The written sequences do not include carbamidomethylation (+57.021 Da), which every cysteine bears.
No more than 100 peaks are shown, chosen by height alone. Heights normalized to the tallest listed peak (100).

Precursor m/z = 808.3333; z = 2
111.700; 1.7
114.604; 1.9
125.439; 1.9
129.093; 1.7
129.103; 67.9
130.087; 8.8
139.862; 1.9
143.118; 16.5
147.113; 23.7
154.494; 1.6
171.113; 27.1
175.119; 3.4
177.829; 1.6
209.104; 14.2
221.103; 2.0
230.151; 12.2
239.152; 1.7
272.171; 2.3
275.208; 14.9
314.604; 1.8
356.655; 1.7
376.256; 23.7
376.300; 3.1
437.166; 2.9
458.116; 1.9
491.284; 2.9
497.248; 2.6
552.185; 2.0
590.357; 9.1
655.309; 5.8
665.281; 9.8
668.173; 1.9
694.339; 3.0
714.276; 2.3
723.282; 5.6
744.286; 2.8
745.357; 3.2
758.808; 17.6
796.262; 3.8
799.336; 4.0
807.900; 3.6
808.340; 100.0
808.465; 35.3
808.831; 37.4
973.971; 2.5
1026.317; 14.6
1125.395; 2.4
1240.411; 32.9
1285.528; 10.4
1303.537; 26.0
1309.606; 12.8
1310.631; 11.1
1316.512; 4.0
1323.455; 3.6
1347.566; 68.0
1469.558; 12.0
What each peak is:
- y1 +K, 147.113
- y2 +K, 275.208
- y3 +T, 376.256
- y4 +D, 491.284
- y5 +V, 590.357
- y11, 1316.512
- y12++ +E, 723.282
- y13++ +A, 758.808
- b2 +VA, 171.113
- b4 +ED[Cation:Na], 437.166
- b7 +DED, 796.262
- b9 +DD, 1026.317
- b10 +V, 1125.395
- b11 +D, 1240.411
- b13 +TK, 1469.558
- y1-H2O, 129.103
- y1-NH3, 130.087
- y12-H2O++, 714.276
- b12-H2O, 1323.455
- a2, 143.118
- prec-H2O++, 799.336
- prec++, 808.340
- int. TK, 230.151
Putative peptide: VAEDDEDDDVDTKK plus a sodium ion in place of a proton (+21.982 Da), site not determined
Probability correct: 90%

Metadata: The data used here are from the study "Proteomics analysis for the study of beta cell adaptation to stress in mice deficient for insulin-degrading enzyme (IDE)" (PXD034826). The biological material was derived from Mus musculus. Conditions of this sample: strain: NOD; material: pancreatic islets. Digestion of the proteins employed trypsin. Data acquired on timsTOF. Where isotope peaks gave a fragment's charge, it was converted to its singly charged m/z.